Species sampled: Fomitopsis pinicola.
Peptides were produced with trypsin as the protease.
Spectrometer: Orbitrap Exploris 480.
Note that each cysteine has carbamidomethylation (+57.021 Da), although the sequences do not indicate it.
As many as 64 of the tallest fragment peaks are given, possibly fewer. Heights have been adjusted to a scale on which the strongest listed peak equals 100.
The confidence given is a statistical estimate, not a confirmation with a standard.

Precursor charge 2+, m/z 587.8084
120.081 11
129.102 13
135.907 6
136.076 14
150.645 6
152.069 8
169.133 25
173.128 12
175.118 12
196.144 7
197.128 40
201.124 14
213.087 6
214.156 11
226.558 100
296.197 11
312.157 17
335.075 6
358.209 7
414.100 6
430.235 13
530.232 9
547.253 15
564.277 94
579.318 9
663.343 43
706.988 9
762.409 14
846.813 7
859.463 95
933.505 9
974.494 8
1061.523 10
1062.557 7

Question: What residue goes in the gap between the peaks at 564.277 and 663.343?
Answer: The spacing comes out at 99.066. That corresponds to valine (V), residue mass 99.068.

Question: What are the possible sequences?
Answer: ISDPVVPYRE (0.99)

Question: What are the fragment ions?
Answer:
564.277 y4
663.343 y5
762.409 y6
859.463 y7
430.235 y7++
974.494 y8
1061.523 y9
201.124 b2
547.253 y4-NH3
173.128 a2
169.133 int(PV-CO)
197.128 int(PV)
213.087 int(DP)
296.197 int(PVV)
312.157 int(DPV)
136.076 immonium Y